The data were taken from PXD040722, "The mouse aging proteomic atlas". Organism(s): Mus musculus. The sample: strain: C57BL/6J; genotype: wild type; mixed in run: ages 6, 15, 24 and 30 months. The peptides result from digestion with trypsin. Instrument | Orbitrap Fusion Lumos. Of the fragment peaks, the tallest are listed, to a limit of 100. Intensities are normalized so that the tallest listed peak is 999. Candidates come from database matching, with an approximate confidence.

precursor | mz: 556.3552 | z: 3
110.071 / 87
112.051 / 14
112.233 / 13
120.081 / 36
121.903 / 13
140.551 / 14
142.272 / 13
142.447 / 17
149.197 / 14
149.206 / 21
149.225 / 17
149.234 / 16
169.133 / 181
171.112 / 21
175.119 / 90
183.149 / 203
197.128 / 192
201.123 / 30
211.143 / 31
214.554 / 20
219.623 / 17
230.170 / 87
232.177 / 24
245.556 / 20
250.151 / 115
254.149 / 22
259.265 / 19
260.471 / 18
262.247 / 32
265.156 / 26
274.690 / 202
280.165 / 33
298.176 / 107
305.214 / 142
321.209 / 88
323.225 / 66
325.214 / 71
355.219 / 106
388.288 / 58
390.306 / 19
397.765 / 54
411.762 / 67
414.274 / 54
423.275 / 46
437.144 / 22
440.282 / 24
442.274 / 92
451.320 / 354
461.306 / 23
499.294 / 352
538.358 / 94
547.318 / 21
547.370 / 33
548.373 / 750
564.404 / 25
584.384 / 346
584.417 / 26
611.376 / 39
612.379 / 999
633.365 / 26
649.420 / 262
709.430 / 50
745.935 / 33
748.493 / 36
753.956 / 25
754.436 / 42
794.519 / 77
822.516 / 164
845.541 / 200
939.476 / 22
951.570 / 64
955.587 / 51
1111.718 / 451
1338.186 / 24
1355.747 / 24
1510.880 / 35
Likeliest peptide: [TMTpro]-HGIPIPVTPK[TMTpro], 0.99
PTMs: a TMTpro tag on the N-terminus and a TMTpro tag on K10
Theoretical neutral mass: 1666.0427 Da
Precursor mass error: +0.6 ppm
Explained intensity: 73%
Bond coverage: 9 of 9
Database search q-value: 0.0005
From protein: Argininosuccinate synthase (Ass1, P16460)
Position in protein: 167-176
Measured neutral mass: 1666.044 Da
Termini: one end was not made by the enzyme
Residues whose order the peaks leave open: none
Peak annotations:
m/z 612.38: b3
m/z 548.37: y2
m/z 451.32: y1
m/z 499.29: b2
m/z 584.38: a3
m/z 649.42: y3
m/z 183.15: int(IP-CO)
m/z 274.69: y2²⁺
m/z 845.54: y5
m/z 197.13: int(PV)
m/z 169.13: int(PV-CO)
m/z 822.52: b5
m/z 305.21: whole tag
m/z 250.15: b2²⁺
m/z 298.18: int(PVT)
m/z 355.22: b4²⁺
m/z 442.27: b1
m/z 110.07: imm. H
m/z 794.52: a5
m/z 325.21: y3²⁺
m/z 411.76: b5²⁺
m/z 709.43: b4
m/z 423.28: y5²⁺
m/z 748.49: y4
m/z 280.17: int(PVT-H2O)
m/z 211.14: int(IP)
m/z 201.12: int(VT)
m/z 171.11: int(GI)